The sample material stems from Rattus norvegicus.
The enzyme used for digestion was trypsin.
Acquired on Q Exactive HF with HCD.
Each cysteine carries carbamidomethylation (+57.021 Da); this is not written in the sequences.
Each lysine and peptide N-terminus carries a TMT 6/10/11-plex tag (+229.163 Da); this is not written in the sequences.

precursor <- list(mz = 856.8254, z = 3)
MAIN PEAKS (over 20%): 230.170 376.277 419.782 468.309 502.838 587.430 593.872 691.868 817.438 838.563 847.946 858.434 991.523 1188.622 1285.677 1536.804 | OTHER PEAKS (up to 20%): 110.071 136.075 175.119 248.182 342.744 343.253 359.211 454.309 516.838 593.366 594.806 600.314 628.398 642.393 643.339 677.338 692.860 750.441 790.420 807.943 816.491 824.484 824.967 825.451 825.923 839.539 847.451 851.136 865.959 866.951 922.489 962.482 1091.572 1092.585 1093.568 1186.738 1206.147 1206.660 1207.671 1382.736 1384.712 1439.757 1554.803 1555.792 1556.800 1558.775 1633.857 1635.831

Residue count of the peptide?
The peptide is 20 residues long.

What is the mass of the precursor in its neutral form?
Subtract 1.00728 from the m/z and multiply the result by 3: 2567.454 Da.

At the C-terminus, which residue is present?
Residue: arginine (R).

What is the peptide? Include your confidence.
KPPGPPPGPPPPQVLQMYGR
Posterior probability: 0.99

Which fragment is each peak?
136.08 -> immonium Y; 175.12 -> y(1); 230.17 -> tag ion; 342.74 -> b(2)++; 419.78 -> b(4)++; 468.31 -> b(5)++; 516.84 -> b(6)++; 587.43 -> b(1); 593.87 -> b(8)++; 642.39 -> b(9)++; 643.34 -> y(11)++; 691.87 -> y(12)++; 817.44 -> y(15)++; 838.56 -> b(4); 865.96 -> y(16)++; 991.52 -> y(19)++; 1091.57 -> y(9); 1186.74 -> b(8); 1188.62 -> y(10); 1285.68 -> y(11); 1382.74 -> y(12); 1439.76 -> y(13); 1536.80 -> y(14); 1633.86 -> y(15)

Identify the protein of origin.
WW domain-binding protein 11 (Wbp11, Q5PQQ2), residues 198 to 217.

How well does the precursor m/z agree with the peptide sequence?
The calculated value is m/z 856.8223, and the resulting error is +3.6 ppm.

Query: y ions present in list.
y1, y9, y10, y11, y12, y13, y14, y15, y16 and y19.

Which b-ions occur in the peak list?
b1, b2, b4, b5, b6, b8 and b9.